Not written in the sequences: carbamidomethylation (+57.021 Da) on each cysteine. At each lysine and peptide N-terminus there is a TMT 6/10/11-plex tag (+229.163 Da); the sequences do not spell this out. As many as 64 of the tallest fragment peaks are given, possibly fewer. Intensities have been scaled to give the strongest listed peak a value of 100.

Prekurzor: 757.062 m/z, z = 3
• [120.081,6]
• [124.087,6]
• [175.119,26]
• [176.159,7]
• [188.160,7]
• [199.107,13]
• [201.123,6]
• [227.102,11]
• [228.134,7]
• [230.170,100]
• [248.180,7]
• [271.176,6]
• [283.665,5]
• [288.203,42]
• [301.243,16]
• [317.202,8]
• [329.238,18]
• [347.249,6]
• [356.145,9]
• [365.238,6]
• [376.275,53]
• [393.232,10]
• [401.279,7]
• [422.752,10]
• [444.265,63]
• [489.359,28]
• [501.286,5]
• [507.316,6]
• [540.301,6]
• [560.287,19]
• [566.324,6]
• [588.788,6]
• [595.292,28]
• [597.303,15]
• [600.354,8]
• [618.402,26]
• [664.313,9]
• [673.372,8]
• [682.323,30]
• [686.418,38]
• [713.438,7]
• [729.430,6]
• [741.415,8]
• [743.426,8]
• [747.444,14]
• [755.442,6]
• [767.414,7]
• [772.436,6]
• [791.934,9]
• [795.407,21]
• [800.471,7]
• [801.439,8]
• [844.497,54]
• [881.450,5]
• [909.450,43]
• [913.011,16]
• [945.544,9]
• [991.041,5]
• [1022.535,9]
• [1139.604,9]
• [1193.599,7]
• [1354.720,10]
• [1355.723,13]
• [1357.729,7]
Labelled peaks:
230.170: whole tag
317.202: b1
356.145: internal PEE
376.275: y1
422.752: y5^2
489.359: y2
595.292: b3
618.402: y3
664.313: b4-18
682.323: b4
729.430: y4-18
747.444: y4
767.414: a5
795.407: b5
844.497: y5
881.450: a6
909.450: b6
945.544: y6
1022.535: b7
1193.599: b9
Shortlist:
1. SYDSLNLNGMTPEELK [99%]
Elemental formula: C93[13C]8H163N21[15N]2O33S
Matched intensity: 48%
Backbone bonds with an ion: 13 of 15
Protein: Hemocyanin type 1 (A0A7R6RYX0)
Position in protein: 293-308
Observed mass: 2268.164 Da
Termini: one end was not made by the enzyme
Residues the ladder does not order: Y2-D3, N8-G9

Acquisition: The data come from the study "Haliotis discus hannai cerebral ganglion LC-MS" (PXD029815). The sample originates from Haliotis discus hannai. Sample details: run type: fraction series; material: cerebral ganglion; time of day: 00:00 (group D) and 12:00 (group L) mixed in TMT set. The proteins underwent trypsin digestion. Mass spectrometer: LTQ FT. Fragmentation method: HCD.